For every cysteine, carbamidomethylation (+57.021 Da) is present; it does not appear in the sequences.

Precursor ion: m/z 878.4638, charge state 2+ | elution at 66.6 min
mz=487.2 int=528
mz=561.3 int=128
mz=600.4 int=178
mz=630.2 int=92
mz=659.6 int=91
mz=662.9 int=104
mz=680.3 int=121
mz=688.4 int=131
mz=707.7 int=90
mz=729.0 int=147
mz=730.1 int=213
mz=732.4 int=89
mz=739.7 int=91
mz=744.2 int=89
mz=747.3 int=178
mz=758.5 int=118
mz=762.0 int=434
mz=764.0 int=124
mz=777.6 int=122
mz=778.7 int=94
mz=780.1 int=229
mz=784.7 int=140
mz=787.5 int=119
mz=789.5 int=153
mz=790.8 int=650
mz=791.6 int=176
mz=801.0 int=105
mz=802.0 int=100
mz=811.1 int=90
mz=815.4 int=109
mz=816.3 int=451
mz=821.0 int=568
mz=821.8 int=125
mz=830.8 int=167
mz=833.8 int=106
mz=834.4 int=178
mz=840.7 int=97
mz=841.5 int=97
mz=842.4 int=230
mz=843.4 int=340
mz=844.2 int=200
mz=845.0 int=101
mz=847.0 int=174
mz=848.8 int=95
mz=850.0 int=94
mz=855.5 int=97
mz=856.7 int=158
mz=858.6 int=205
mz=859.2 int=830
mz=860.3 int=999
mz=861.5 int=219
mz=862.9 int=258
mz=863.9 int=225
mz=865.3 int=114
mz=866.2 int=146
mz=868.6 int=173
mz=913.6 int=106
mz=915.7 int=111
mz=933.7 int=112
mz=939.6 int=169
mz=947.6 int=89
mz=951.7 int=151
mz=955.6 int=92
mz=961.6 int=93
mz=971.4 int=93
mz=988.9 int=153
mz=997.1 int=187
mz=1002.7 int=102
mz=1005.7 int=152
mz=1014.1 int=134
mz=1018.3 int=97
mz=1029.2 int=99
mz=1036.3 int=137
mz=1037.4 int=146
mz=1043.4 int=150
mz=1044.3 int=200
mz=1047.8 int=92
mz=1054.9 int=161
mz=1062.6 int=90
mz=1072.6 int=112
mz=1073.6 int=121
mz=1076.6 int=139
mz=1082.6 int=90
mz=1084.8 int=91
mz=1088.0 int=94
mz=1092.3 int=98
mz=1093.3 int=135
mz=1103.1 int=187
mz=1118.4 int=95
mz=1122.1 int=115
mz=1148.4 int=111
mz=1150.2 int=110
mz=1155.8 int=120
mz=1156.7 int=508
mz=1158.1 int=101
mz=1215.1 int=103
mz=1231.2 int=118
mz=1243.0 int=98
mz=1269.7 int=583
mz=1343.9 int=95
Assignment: (pyro)-QLGIGEVYAELLPQDK
Assignment confidence: 90%
Modifications: cyclisation to pyroglutamate on the N-terminus
Chemical formula: C80H126N18O26
Theoretical neutral mass: 1754.9091 Da
Explained intensity: 17%
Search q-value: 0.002
Residues the ladder does not order: Q1-V7, P13-K16
Matched peaks:
- y4, 487.2
- y5, 600.4
- b7, 680.3
- y7, 842.4
- b8, 843.4
- b8 iso1, 844.2
- y8, 913.6
- b10, 1043.4
- y9, 1076.6
- b11, 1156.7
- b12, 1269.7

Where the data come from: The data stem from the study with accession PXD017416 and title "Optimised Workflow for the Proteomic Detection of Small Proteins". Material from Bacillus subtilis subsp. subtilis str. 168 was analysed. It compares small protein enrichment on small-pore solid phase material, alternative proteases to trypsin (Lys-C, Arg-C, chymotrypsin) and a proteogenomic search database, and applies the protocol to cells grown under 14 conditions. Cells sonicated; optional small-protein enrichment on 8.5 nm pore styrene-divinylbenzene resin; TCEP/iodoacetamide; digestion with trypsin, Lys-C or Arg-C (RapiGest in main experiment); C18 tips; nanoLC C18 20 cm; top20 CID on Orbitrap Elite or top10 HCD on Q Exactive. Experimental condition: strain: 168 trp+; material: cells (intracellular proteins); extract: Lys-C digest; method: LTQ Orbitrap Elite, CID. enzyme=trypsin. Fragmentation by CID. Fragments were measured at unit resolution, so match them within 0.5 m/z.